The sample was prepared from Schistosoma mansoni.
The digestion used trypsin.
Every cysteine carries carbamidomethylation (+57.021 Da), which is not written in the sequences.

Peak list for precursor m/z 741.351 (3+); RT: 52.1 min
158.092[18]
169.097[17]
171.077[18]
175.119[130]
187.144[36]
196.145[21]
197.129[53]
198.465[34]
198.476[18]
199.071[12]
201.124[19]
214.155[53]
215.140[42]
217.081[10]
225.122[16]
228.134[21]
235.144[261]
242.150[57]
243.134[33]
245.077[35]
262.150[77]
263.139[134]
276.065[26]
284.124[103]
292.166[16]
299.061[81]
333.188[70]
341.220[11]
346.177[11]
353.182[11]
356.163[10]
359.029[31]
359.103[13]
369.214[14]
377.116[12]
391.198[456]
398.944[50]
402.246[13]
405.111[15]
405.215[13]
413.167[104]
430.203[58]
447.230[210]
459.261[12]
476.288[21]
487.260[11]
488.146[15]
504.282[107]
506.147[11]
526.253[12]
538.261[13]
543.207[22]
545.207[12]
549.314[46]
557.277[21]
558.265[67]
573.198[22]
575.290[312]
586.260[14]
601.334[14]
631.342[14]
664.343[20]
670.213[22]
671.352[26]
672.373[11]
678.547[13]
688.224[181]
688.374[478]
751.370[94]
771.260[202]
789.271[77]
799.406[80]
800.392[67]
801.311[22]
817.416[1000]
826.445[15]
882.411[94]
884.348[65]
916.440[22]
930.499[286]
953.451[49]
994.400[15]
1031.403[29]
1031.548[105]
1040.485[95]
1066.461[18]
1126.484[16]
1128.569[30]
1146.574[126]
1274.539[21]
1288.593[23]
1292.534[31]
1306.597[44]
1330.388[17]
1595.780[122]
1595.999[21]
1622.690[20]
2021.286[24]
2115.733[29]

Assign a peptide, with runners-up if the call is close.
YVQLPADECDTIELQNASR
Reliability: high
Other contenders: nothing close

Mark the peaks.
158.092: y1-NH3
169.097: internal PA
175.119: y1
187.144: internal TI-CO
197.129: internal TI-H2O
199.071: internal DT-H2O
214.155: internal QL-CO
215.140: internal TI
217.081: internal DT
225.122: internal IE-H2O
228.134: internal VQ
235.144: a2
242.150: internal QL
243.134: internal IE
245.077: internal DE
262.150: y2
263.139: b2
276.065: internal CD
284.124: internal PAD
333.188: y3
341.220: internal VQL
391.198: b3
413.167: internal PADE
430.203: y4-NH3
447.230: y4
476.288: a4
487.260: b4-NH3
504.282: b4
557.277: y5-H2O
558.265: y5-NH3
573.198: internal PADEC
575.290: y5
601.334: b5
671.352: y6-NH3
672.373: b6
688.224: internal PADECD
688.374: y6
799.406: y7-H2O
800.392: y7-NH3
817.416: y7
916.440: b8
930.499: y8
1031.548: y9
1128.569: y10-H2O
1146.574: y10
1274.539: b11-H2O
1288.593: y11-H2O
1292.534: b11
1306.597: y11
Probable second peptide in the scan: YKPDTNDYSVSAMSDFVQR, charge 3, m/z 741.67; its peaks: b2 292.166, y3 402.246, y4 549.314, y5 664.343, y6 751.370, y7 882.411, y8 953.451, y9 1040.485